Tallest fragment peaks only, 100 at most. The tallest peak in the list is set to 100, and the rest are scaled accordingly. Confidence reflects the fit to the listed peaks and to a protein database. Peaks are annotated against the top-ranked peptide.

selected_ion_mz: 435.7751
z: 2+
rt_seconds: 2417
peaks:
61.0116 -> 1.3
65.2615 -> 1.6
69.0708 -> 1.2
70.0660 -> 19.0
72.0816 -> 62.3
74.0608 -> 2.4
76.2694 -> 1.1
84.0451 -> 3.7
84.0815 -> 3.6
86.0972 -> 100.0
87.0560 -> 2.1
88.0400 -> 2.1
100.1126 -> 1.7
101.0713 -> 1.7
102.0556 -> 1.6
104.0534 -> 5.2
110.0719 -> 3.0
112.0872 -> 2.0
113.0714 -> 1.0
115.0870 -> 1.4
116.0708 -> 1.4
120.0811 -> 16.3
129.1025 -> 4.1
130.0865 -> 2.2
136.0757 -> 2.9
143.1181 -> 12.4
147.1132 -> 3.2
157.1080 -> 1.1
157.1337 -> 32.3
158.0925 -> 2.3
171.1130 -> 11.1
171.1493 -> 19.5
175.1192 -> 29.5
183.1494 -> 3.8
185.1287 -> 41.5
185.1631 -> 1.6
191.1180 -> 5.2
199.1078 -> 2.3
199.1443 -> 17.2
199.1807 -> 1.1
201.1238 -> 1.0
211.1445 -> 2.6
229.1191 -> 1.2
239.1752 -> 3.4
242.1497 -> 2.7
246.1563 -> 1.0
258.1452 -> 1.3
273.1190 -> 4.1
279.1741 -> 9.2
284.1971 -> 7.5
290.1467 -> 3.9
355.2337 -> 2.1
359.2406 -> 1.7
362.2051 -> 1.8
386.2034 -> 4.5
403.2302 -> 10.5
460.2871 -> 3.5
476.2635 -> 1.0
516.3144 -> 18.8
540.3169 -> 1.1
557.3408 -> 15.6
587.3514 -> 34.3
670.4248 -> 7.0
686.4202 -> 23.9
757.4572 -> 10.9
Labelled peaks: y1 175.1192, y2 290.1467, y3 403.2302, y4 516.3144, y5 587.3514, y6 686.4202, y7 757.4572, b2 185.1287, b3 284.1971, b4 355.2337, y1-H2O 157.1080, y1-NH3 158.0925, y2-NH3 273.1190, y3-NH3 386.2034, a2 157.1337, AV-CO internal 143.1181, AV internal 171.1130, LD-CO internal 201.1238, LD internal 229.1191, AVA internal 242.1497, imm(V) 72.0816, imm(L/I) 86.0972, imm(D) 88.0400, imm(R-NH3) 112.0872
Sequence: LAVAILDR - 0.99
Modified residues: none; Formula: C39H71N11O11; Monoisotopic mass: 869.5335 Da; Precursor mass error: +2.5 ppm; Share of listed intensity explained: 70%; Backbone bonds with an ion: 7 of 7; Observed mass: 869.536 Da
Likely also present: VVLPTIAR/2 at m/z 434.79, with b2 199.1443, y2 246.1563, y3 359.2406, y4 460.2871, y5 557.3408, y6 670.4248

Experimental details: Proteolysis: trypsin. Fragmentation used: HCD.